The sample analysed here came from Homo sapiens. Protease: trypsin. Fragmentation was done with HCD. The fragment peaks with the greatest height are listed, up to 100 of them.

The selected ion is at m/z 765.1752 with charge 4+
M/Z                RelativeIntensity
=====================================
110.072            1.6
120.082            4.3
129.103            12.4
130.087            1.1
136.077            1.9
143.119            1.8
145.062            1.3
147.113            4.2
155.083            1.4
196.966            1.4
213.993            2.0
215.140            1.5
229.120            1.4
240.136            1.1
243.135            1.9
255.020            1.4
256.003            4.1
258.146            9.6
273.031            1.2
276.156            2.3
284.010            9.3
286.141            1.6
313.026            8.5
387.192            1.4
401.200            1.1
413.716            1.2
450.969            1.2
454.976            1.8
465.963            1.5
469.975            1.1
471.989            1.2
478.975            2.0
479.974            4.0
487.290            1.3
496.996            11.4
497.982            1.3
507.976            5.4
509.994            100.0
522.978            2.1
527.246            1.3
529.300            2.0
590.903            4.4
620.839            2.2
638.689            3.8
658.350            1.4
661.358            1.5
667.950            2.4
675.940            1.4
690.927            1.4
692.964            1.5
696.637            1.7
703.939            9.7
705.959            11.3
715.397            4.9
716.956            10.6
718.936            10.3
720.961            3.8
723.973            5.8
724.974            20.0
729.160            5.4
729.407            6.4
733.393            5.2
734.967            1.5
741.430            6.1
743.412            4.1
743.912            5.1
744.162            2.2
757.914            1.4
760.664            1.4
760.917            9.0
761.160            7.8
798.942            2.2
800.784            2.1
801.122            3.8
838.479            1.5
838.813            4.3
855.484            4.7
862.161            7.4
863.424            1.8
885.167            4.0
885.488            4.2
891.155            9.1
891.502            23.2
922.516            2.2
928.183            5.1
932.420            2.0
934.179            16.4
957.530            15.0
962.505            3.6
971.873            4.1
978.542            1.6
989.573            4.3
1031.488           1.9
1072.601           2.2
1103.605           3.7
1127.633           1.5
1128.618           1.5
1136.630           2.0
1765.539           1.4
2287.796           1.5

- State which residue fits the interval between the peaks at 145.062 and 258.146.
  The gap amounts to 113.084; the matching residue is leucine or isoleucine (L/I) at residue mass 113.084.

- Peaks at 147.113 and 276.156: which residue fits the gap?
  The residue matching the gap of 129.043 is glutamate (E), residue mass 129.043.

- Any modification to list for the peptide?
  No, nothing to report.

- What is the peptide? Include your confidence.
  SGIESALKETKGFLDKLHNEITRTLEK [0.99]

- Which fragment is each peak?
  110.072 immonium H | 120.082 immonium F | 129.103 y_1-H2O | 130.087 y_1-NH3 | 145.062 b_2 | 147.113 y_1 | 240.136 b_3-H2O | 258.146 b_3 | 276.156 y_2 | 387.192 b_4 | 487.290 internal KETK | 527.246 b_6-H2O | 620.839 y_10^2 | 638.689 y_16^3 | 658.350 b_7 | 729.160 y_25^4 | 729.407 y_25^4 M+1 | 733.393 b_20^3 | 741.430 y_12^2 | 743.412 y_26^4 | 760.664 prec-H2O^4 | 760.917 prec-NH3^4 | 798.942 y_13^2 | 800.784 y_20^3 | 801.122 y_20^3 M+1 | 838.479 y_21^3 | 838.813 y_21^3 M+1 | 855.484 y_14^2 | 862.161 y_22^3 | 891.155 y_23^3 | 928.183 b_25^3 | 934.179 y_24^3 | 957.530 y_16^2 | 971.873 y_25^3 | 989.573 y_8 | 1103.605 y_9 | 1127.633 y_19-H2O^2 | 1136.630 y_19^2